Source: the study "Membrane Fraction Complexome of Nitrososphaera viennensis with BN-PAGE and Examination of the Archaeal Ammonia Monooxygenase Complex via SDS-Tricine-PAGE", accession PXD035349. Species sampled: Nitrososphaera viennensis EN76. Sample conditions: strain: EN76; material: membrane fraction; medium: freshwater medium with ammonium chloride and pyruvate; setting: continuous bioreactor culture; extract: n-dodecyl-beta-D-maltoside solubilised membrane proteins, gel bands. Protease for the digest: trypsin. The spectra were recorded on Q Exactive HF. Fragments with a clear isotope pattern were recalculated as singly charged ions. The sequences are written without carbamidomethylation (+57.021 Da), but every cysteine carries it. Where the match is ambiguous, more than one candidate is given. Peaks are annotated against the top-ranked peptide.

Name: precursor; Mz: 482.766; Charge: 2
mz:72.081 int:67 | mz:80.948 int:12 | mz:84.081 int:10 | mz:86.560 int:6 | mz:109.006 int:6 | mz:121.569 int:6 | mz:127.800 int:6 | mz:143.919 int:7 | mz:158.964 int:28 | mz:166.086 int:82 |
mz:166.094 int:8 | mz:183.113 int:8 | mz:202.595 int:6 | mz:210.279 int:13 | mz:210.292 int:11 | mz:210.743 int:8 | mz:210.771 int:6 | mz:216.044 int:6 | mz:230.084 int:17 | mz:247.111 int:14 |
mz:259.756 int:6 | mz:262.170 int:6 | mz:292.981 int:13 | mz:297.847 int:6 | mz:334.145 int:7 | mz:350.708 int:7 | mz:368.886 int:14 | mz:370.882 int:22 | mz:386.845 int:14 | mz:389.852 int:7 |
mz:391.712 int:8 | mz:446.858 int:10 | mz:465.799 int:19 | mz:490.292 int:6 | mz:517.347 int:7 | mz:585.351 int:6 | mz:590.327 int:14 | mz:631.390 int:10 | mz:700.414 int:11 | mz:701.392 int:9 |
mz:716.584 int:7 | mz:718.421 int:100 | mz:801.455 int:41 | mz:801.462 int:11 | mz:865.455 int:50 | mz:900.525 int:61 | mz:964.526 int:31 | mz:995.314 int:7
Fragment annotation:
517.347,y4
631.390,y5
718.421,y6
865.455,y7
247.111,b2
334.145,b3
700.414,y6-H2O
701.392,y6-NH3
350.708,y6-H2O++
801.455,y7-CH4SO
183.113,b2-CH4SO
964.526,precursor
72.081,immonium V
84.081,immonium K-NH3
Putative IDs: {"VM[Oxidation]SNTLRK": 0.99}
PTMs: oxidation on M2
Chemical formula: C39H73N13O13S
Explained intensity: 44%
Cleavages seen: 4 of 7
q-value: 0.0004
From protein: Blue (type 1) copper domain-containing protein (NVIE_024190, A0A060HJE2)
Protein positions: 184-191
Organism: Nitrososphaera viennensis
Order not fixed by the main ion series: T5-K8